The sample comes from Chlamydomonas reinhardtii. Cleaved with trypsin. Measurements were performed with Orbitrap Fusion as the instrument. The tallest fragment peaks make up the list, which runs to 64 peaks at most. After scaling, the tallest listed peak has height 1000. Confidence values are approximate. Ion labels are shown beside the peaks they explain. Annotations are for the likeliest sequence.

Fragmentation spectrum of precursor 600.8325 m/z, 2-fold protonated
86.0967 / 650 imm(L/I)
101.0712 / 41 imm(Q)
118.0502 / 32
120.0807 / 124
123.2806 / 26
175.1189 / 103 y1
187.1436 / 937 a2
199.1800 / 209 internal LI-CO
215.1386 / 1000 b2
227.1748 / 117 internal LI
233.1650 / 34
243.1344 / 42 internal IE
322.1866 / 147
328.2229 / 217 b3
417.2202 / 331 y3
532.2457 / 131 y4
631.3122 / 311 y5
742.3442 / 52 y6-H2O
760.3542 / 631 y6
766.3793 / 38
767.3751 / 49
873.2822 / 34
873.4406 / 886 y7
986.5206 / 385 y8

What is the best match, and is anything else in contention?
TLIIEVDQNR (0.99)